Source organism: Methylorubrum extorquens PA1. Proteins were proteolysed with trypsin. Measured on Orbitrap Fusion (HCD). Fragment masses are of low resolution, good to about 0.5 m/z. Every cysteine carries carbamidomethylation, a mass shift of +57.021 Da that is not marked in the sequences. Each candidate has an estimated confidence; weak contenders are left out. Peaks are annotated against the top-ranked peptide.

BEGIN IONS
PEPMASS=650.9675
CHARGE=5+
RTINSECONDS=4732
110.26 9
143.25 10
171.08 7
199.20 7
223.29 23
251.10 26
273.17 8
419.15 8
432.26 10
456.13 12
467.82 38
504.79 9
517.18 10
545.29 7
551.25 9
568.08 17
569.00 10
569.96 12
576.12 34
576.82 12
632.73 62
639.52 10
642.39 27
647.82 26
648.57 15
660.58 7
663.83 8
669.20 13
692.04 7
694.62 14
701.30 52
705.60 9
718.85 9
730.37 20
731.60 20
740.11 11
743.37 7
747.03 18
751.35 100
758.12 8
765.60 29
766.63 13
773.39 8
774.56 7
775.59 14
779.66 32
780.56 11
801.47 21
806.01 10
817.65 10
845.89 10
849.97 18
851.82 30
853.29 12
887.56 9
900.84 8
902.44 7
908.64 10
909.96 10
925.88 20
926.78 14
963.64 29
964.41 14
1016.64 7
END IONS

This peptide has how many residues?
Length: 28 residues.

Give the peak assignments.
- 223.29: a2
- 251.10: b2
- 551.25: b14^3
- 576.12: y10^2
- 632.73: y11^2
- 639.52: y17^3
- 701.30: b18^3 or y12^2
- 705.60: b6 or y19^3
- 718.85: b12^2
- 765.60: y13^2
- 775.59: b13^2
- 806.01: b21^3
- 851.82: y15^2
- 925.88: b16^2

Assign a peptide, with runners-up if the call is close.
HLIDLIERFPTTLTAEHLNTVTRPLPPR (very high, 99%)